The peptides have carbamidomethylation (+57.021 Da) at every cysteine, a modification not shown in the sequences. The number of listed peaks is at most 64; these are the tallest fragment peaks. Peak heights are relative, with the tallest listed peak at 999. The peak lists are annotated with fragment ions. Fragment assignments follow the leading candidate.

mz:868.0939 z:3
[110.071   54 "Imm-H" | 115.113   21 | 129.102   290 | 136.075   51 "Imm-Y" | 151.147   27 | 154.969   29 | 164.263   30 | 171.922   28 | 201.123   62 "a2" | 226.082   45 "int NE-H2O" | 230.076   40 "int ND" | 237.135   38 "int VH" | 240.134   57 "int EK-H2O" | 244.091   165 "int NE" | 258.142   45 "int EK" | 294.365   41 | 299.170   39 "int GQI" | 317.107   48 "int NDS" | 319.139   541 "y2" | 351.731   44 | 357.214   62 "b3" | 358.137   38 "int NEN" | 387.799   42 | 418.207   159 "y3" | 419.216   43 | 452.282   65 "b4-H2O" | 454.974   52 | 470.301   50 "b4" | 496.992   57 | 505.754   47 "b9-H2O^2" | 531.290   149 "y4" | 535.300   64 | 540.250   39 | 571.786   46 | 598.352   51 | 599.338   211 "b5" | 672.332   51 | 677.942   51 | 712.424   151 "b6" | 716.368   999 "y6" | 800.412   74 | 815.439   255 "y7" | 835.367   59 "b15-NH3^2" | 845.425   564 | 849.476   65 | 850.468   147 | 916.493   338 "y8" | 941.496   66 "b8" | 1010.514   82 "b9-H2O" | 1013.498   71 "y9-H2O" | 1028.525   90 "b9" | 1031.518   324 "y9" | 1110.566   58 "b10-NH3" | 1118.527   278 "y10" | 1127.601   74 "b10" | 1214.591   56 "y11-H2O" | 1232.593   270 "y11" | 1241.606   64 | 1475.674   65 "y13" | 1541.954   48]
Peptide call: VEKIELNDSVNENSDTVGQIVHY - confident, 99%
Mods: none | Elemental formula: C111H176N30O42 | Calculated monoisotopic mass: 2601.2558 Da | Mass error: +1.5 ppm | Matched intensity: 73% | Measured neutral mass: 2601.260 Da

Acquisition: The sample analysed here came from Homo sapiens. Fragmentation method: HCD.